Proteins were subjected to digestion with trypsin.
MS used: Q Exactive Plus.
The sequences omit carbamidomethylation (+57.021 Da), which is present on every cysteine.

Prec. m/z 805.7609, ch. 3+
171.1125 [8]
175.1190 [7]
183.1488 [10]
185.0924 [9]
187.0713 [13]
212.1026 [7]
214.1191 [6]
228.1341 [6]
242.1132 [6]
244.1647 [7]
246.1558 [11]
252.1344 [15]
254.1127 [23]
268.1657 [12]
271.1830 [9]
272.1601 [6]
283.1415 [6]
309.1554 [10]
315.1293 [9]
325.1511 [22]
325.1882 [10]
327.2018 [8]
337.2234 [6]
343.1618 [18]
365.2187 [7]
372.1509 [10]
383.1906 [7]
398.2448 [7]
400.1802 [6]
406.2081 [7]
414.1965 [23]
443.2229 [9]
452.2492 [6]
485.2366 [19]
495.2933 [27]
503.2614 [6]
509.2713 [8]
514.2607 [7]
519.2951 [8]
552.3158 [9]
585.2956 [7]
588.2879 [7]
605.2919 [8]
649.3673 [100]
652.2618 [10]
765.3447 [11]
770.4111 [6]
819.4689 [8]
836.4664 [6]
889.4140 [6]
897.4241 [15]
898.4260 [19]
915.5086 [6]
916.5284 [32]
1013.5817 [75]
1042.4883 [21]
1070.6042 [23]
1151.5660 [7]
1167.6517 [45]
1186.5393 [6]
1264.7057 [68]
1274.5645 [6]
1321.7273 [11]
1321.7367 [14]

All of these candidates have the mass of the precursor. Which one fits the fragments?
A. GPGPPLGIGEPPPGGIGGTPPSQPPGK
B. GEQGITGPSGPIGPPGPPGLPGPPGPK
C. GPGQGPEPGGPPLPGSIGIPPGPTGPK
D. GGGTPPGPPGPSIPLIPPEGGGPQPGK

The answer is B. The b and y ions that match come to 5 for A, 19 for B, 2 for C and 0 for D.

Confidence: firm
Annotated peaks:
171.1125  GI internal
185.0924  PS internal
187.0713  b2
242.1132  GPS internal
244.1647  y2
252.1344  GPP internal
268.1657  GPI internal
272.1601  GIT internal
309.1554  GPPG internal
315.1293  b3
325.1882  y7^2
343.1618  TGPS internal
365.2187  PIGP internal
372.1509  b4
398.2448  y4
406.2081  PGPPG internal
452.2492  PSGPI internal
485.2366  b5
495.2933  y5
503.2614  PPGPPG internal
509.2713  PSGPIG internal
519.2951  PIGPPG internal
552.3158  y6
649.3673  y7
819.4689  y9
915.5086  y21^2
916.5284  y10
1013.5817  y11
1070.6042  y12
1151.5660  b13
1167.6517  y13
1264.7057  y14
1321.7273  y15